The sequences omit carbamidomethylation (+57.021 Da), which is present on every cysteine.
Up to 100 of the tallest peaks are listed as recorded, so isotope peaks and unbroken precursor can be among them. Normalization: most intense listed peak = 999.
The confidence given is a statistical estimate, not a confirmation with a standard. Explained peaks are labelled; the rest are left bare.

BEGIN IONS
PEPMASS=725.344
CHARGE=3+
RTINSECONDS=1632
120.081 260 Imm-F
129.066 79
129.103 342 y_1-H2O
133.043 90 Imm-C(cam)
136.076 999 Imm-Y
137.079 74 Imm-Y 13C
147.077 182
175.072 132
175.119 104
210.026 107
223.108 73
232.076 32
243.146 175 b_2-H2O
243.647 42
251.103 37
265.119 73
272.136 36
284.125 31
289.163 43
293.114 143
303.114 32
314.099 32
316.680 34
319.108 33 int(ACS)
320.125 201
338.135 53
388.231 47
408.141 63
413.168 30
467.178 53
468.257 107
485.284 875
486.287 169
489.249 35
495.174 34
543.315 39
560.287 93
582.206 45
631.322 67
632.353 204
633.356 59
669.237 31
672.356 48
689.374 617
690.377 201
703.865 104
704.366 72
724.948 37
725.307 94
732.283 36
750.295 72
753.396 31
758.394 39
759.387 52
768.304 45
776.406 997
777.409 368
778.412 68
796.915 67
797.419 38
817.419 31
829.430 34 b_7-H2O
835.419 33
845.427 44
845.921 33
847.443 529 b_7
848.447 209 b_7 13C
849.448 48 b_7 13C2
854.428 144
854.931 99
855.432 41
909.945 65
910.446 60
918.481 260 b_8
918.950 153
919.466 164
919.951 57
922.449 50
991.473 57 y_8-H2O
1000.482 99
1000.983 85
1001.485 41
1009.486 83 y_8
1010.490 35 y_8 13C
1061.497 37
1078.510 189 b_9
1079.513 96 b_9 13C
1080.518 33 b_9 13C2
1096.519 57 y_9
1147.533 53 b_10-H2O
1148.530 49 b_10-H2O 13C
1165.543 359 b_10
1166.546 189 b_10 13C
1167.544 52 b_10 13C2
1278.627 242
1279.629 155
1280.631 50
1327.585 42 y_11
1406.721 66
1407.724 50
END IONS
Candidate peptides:
  FLTDRVDACSDQDNVYKK | 0.60
Precursor neutral mass: 2173.010 Da

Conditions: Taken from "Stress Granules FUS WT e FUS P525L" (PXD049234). The analysed material came from Homo sapiens. The digesting enzyme was trypsin. Recorded with HCD fragmentation (instrument: Orbitrap Exploris 480).